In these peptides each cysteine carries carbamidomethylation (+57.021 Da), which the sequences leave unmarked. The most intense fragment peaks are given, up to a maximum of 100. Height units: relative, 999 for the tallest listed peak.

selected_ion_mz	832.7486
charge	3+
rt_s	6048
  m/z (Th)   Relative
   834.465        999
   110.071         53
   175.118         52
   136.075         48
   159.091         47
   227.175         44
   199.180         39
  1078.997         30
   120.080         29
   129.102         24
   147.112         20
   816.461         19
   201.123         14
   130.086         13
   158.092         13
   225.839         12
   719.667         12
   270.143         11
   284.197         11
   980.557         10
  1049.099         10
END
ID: IIIPSYASWFDYNCIHVIER
Conf.: weak, 60%
Runners-up: other - weak, 40%
Peak assignments:
imm(H)	110.071
y1	175.118
imm(Y)	136.075
imm(W)	159.091
b2	227.175
a2	199.180
y17^2	1078.997
imm(F)	120.080
y1-17	158.092
y17^3	719.667

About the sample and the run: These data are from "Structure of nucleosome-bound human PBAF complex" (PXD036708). Sample: Homo sapiens. Experimental condition: strain: Expi293F; material: purified recombinant PBAF complex bound to acetylated nucleosome; treatment: DSS cross-linking with ADP-BeF3. Proteins were digested with trypsin. MS/MS on Q Exactive, fragmentation by HCD.